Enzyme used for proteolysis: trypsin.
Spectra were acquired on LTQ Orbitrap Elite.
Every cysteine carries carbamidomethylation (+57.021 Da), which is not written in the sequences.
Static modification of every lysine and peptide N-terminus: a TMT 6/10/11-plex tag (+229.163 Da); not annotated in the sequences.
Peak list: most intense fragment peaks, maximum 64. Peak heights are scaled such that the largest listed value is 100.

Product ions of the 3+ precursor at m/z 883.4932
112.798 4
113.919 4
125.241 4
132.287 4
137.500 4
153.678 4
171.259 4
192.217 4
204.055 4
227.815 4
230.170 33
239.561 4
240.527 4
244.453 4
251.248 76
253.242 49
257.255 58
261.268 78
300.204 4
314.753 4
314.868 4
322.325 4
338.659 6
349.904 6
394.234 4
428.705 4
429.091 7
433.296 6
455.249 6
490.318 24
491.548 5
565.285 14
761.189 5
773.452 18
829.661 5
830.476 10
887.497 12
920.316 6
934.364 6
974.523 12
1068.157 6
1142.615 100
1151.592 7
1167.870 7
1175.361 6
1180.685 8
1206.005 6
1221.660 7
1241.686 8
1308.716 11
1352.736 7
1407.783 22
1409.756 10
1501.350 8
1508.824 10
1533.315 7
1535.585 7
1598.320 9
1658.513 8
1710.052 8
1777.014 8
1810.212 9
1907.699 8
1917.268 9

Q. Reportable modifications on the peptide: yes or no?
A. None to report.

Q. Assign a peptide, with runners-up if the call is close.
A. YGDGSLKEVVPASGGPWGGK
Match confidence: 0.99

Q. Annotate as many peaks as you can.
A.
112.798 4 n/a
113.919 4 n/a
125.241 4 n/a
132.287 4 n/a
137.500 4 n/a
153.678 4 n/a
171.259 4 n/a
192.217 4 n/a
204.055 4 n/a
227.815 4 n/a
230.170 33 tag ion
239.561 4 n/a
240.527 4 n/a
244.453 4 n/a
251.248 76 n/a
253.242 49 n/a
257.255 58 n/a
261.268 78 n/a
300.204 4 n/a
314.753 4 n/a
314.868 4 n/a
322.325 4 n/a
338.659 6 n/a
349.904 6 n/a
394.234 4 n/a
428.705 4 n/a
429.091 7 n/a
433.296 6 y2
455.249 6 n/a
490.318 24 y3
491.548 5 n/a
565.285 14 b3
761.189 5 n/a
773.452 18 y5
829.661 5 n/a
830.476 10 y6
887.497 12 y7
920.316 6 n/a
934.364 6 n/a
974.523 12 y8
1068.157 6 n/a
1142.615 100 y10
1151.592 7 n/a
1167.870 7 n/a
1175.361 6 n/a
1180.685 8 n/a
1206.005 6 n/a
1221.660 7 n/a
1241.686 8 y11
1308.716 11 b8
1352.736 7 n/a
1407.783 22 b9
1409.756 10 n/a
1501.350 8 n/a
1508.824 10 n/a
1533.315 7 n/a
1535.585 7 n/a
1598.320 9 n/a
1658.513 8 n/a
1710.052 8 n/a
1777.014 8 n/a
1810.212 9 n/a
1907.699 8 n/a
1917.268 9 n/a

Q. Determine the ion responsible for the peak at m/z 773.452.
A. m/z 773.452 corresponds to y5, i.e. the last 5 residues (PWGGK), charge 1+.

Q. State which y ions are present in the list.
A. y2, y3, y5, y6, y7, y8, y10 and y11.